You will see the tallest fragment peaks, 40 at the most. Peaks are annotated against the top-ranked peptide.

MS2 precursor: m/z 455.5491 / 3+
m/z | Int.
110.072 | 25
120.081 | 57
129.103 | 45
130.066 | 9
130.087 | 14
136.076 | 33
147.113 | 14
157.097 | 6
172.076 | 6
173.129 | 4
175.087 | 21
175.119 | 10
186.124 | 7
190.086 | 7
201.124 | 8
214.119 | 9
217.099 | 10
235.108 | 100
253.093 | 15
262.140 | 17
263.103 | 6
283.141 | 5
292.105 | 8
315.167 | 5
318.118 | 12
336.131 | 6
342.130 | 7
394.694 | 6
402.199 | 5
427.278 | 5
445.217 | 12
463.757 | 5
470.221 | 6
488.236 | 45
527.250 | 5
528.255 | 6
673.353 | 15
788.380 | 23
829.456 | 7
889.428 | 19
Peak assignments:
120.081  imm F
129.103  y1-H2O
130.087  y1-NH3
147.113  y1
157.097  internal GV
173.129  internal VT-CO
186.124  internal GK
201.124  internal VT
214.119  internal GGV
235.108  a2
262.140  y2
263.103  b2
315.167  internal GGVT
342.130  internal PED
394.694  y7 2+
402.199  internal TN[Deamidated]GK
445.217  y8 2+
470.221  y4-H2O
488.236  y4
673.353  y6
788.380  y7
889.428  y8
Shortlist:
* DFGGVTN[Deamidated]GKPEDK	very strong
Modifications: deamidation on N7 | Explained intensity: 69%

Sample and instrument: The sample derives from Homo sapiens. Sample details: strain: HEK293T; material: cells; treatment: bait: NME4. Digested with trypsin. The instrument was Q Exactive HF, and the fragmentation method was HCD.